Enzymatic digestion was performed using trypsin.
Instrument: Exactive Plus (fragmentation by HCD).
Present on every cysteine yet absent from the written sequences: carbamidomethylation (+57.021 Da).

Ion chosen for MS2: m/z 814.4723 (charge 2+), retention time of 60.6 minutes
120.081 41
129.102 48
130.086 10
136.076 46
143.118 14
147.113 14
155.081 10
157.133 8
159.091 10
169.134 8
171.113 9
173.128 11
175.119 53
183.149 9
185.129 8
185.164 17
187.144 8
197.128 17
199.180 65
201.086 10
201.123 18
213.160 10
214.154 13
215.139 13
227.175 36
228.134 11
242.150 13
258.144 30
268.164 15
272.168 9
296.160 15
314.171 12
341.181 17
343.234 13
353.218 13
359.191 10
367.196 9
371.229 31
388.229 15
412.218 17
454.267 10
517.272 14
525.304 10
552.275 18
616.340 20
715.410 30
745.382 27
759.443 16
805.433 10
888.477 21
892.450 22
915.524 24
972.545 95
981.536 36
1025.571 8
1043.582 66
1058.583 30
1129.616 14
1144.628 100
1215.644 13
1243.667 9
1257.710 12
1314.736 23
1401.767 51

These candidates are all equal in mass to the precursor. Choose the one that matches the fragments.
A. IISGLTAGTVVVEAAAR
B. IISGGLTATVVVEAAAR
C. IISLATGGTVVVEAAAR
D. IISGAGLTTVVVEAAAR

Option A: IISGLTAGTVVVEAAAR. Count of matched b and y ions: 14 for A, 11 for B, 10 for C and 11 for D.

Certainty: near certain, 99%
What each peak is:
m/z 1144.628: y(12)
m/z 972.545: y(10)
m/z 1043.582: y(11)
m/z 199.180: a(2)
m/z 175.119: y(1)
m/z 1401.767: y(15)
m/z 227.175: b(2)
m/z 371.229: b(4)
m/z 258.144: int. ISG
m/z 715.410: y(7)
m/z 915.524: y(9)
m/z 1314.736: y(14)
m/z 616.340: y(6)
m/z 201.123: int. IS
m/z 197.128: int. LT-H2O
m/z 388.229: y(4)
m/z 143.118: int. GL-CO
m/z 517.272: y(5)
m/z 215.139: int. LT
m/z 343.234: a(4)
m/z 353.218: b(4)-H2O
m/z 1257.710: y(13)
m/z 173.128: int. IS-CO
m/z 201.086: int. EA
m/z 359.191: int. SGLT
m/z 171.113: int. GL
m/z 187.144: int. LT-CO
m/z 1025.571: y(11)-H2O